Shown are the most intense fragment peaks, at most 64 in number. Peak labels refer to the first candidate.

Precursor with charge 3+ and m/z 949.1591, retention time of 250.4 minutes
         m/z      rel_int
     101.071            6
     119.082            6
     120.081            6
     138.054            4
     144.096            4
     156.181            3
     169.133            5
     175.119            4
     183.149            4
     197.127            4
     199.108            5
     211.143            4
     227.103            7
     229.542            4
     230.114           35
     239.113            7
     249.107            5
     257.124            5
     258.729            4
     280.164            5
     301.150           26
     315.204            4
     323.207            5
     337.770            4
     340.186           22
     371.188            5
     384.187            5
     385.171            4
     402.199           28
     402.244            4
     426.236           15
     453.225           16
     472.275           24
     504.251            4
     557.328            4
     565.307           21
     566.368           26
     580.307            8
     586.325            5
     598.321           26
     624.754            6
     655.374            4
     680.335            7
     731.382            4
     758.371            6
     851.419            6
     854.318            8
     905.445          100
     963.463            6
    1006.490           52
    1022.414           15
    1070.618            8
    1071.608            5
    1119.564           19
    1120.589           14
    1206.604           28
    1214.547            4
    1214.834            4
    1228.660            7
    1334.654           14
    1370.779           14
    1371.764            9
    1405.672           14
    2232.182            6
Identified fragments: 101.071 = immonium Q; 120.081 = immonium F; 169.133 = internal-PV-CO; 175.119 = y1; 183.149 = internal-PL-CO; 197.127 = internal-PV; 199.108 = internal-TP; 211.143 = internal-PL; 230.114 = b2; 257.124 = internal-QQ; 301.150 = b3; 340.186 = internal-PLE; 384.187 = b4-H2O; 385.171 = b4-NH3; 402.199 = b4; 402.244 = y3; 453.225 = y7²⁺; 565.307 = y4; 580.307 = b6-H2O; 586.325 = internal-PLEFV; 598.321 = b6; 680.335 = y5; 758.371 = y13-H2O²⁺; 905.445 = y7; 1006.490 = y8; 1119.564 = y9; 1206.604 = y10; 1334.654 = y11
Match: TQATPVPLEFVQQAQSLTPQDYNLR isolated at M+1, 90%
Theoretical neutral mass: 2843.4454 Da; Protein match: Protein PRRC1 (PRRC1, Q96M27); Location: 364-388; Taxon: Homo sapiens; Measured neutral mass: 2844.455 Da (M+1 peak); Residues the ladder does not order: T1-Q2, P5-V6, P7-A14, P19-Q20, N23-L24

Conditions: The sample was obtained from Homo sapiens. Conditions of this sample: fraction: 03. The experiment used HCD for fragmentation.